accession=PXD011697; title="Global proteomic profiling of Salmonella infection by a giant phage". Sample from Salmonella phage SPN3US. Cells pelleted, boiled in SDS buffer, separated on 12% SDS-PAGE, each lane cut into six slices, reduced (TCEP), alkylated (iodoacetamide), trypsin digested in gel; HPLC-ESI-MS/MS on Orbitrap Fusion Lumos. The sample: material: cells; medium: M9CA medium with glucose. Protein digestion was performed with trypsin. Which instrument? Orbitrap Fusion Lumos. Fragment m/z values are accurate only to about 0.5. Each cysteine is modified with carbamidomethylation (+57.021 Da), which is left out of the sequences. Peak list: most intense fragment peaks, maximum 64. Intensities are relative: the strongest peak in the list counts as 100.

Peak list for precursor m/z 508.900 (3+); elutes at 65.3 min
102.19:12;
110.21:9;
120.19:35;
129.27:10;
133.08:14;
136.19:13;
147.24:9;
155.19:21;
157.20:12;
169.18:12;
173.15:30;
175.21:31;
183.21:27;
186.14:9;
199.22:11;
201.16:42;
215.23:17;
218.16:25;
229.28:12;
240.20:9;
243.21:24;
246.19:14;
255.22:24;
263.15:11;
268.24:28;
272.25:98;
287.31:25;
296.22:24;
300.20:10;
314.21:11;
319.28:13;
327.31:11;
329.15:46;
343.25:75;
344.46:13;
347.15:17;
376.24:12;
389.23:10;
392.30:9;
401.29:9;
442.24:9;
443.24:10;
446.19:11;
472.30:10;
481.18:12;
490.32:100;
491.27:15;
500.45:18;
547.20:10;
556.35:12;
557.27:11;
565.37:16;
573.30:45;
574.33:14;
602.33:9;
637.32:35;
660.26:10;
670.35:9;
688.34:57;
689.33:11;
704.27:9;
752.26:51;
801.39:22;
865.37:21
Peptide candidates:
1. EAIEGCLDM[+15.9949]FAPR (confident)
Chemical formula: C64H101N17O22S2 | Theoretical neutral mass: 1523.6749 Da | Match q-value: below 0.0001 | Source protein: Uncharacterized protein (SPN3US_0022, G5DEB5) | Location: 369-381 | Species: Salmonella phage | Neutral mass: 1523.678 Da | Order not shown by the fragments: E1-A2, G5-C6
What each peak is:
| m/z | ion |
|---|---|
| 175.21 | y_1 |
| 272.25 | y_2 |
| 343.25 | y_3 |
| 490.32 | y_4 |
| 637.32 | y_5 |
| 752.26 | y_6 |
| 865.37 | y_7 |
| 201.16 | b_2 |
| 314.21 | b_3 |
| 443.24 | b_4 |
| 660.26 | b_6 |
| 255.22 | y_2-17 |
| 296.22 | b_3-18 |
| 102.19 | a_1 |
| 173.15 | a_2 |
| 472.30 | y_4-18 or a_5 |
| 120.19 | Imm-F |
| 491.27 | y_4+i |